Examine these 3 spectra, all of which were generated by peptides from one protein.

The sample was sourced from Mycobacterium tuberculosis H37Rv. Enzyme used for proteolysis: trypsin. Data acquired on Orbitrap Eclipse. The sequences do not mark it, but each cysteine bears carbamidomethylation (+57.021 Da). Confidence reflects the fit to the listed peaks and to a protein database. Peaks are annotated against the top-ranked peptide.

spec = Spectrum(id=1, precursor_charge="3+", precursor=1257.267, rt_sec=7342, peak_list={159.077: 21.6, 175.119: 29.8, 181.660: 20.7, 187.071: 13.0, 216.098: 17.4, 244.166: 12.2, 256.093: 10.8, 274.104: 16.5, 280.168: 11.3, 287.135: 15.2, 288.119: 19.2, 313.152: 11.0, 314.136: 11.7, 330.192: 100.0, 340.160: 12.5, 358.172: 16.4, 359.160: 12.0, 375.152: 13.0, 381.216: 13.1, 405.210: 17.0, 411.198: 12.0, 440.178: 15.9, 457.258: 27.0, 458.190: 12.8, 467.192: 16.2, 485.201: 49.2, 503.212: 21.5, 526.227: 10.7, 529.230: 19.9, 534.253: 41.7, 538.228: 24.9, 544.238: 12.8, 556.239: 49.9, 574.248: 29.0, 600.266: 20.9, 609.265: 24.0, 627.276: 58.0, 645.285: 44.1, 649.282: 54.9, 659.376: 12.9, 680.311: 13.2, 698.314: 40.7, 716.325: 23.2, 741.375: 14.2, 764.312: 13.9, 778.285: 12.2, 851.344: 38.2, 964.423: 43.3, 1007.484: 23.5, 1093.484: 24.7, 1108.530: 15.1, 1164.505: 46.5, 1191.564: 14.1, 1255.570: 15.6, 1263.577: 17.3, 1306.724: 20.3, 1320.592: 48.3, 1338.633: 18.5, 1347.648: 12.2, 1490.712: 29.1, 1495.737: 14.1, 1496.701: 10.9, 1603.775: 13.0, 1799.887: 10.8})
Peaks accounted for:
y1 +R 175.12
y3 +TE 405.21
y4 +E 534.25
y5 +D 649.28
y6 +D 764.31
y7 +S 851.34
y8 +L 964.42
y10 +AE 1164.51
y11 +V 1263.58
y12 +G 1320.59
y14 +GL 1490.71
y15 +L 1603.78
y17 +PV 1799.89
b2 +TG 159.08
b3 +E 288.12
b4 +S 375.15
b6 +GA 503.21
b7 +A 574.25
b8 +A 645.29
b9 +A 716.33
y2-NH3 287.14
y9-H2O++ 538.23
b6-H2O 485.20
b7-H2O 556.24
b8-H2O 627.28
b9-H2O 698.31
GE internal 187.07
SGA internal 216.10
GES-H2O internal 256.09
GES internal 274.10
Putative peptide: TGESGAAAAPSITLNDEHTM(ox)PVLGLGVAELSDDETER (99%)

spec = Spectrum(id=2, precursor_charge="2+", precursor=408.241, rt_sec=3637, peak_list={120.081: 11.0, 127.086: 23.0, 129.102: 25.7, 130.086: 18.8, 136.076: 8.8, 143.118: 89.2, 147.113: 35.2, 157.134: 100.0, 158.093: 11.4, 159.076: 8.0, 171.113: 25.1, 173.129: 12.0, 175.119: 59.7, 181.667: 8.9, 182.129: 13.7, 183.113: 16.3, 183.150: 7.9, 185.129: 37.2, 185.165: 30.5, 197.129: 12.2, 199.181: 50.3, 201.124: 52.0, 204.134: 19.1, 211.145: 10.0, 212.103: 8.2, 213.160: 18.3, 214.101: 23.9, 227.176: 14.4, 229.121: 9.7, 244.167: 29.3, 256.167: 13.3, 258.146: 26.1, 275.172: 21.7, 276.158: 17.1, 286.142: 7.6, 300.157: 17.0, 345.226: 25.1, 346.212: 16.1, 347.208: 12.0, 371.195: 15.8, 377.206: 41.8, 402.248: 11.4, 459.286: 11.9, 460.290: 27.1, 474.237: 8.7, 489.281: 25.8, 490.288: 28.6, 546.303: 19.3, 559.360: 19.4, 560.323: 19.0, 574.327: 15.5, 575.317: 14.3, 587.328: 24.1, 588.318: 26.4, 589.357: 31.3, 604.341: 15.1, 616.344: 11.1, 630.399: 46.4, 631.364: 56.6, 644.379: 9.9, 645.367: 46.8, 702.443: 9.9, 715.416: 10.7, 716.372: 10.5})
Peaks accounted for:
y1 +R 175.12
y3 +VA 345.23
y4 +G 402.25
y5 +S 489.28
y6 +A 560.32
b2 +AI 185.13
b3 +A 256.17
y1-NH3 158.09
a2 157.13
Putative peptide: AIAASGVAR (99%)
Looks chimeric with: ALAVLTAR, charge 2, m/z 407.76; its peaks: y3 347.21, y4 460.29, y5 559.36, y6 630.40

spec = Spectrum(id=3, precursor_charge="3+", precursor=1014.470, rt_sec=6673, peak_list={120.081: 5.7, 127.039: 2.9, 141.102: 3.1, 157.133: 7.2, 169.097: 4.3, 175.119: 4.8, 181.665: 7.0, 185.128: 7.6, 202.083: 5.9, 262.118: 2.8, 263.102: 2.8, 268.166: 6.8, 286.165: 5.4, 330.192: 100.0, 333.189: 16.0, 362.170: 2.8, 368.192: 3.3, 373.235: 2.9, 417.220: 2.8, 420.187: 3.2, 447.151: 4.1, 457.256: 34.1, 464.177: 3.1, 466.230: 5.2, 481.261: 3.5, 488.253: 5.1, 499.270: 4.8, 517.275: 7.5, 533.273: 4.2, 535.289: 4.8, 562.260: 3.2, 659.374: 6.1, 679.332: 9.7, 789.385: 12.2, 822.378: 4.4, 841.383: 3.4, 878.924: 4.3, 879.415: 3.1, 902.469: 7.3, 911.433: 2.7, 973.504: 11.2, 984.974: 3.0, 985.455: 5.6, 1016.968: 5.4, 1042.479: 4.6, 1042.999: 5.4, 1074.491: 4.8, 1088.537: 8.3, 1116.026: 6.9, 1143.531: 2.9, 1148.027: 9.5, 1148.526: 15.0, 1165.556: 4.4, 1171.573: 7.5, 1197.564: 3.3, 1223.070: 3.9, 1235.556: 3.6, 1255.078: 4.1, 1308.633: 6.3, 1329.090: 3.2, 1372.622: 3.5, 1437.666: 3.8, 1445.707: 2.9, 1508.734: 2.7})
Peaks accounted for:
y1 +R 175.12
y3 +GT 333.19
y5 +ND 562.26
y8 +GGL 789.39
y9 +L 902.47
y10 +A 973.50
y11 +D 1088.54
y12 +M(ox) 1235.56
y13 +H 1372.62
y16++ +AAE 822.38
y17++ +L 878.92
y19++ +FE 1016.97
y20++ +D 1074.49
y21++ +F 1148.03
y22++ +V 1197.56
y23++ +D 1255.08
b2 +IA 185.13
b5 +SNF 533.27
y12-CH4SO 1171.57
y13-CH4SO 1308.63
y14-CH4SO 1437.67
y19-CH4SO++ 984.97
y21-CH4SO++ 1116.03
y22-CH4SO++ 1165.56
y23-CH4SO++ 1223.07
b4-H2O 368.19
a2 157.13
FDV internal 362.17
ASNF internal 420.19
SNFD internal 464.18
Imm-F 120.08
y21++ 13C 1148.53
Putative peptide: IASNFDVFDFELAAEHM(ox)DALGGLNDGTR (99%)

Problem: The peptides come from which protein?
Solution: Aldo-keto reductase Rv2971 (Rv2971, P9WQA5).

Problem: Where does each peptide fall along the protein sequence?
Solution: TGESGAAAAPSITLNDEHTMPVLGLGVAELSDDETER (2-38), AIAASGVAR (66-74), IASNFDVFDFELAAEHMDALGGLNDGTR (244-271).

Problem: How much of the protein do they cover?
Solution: 26% of the sequence (74 out of 282 residues).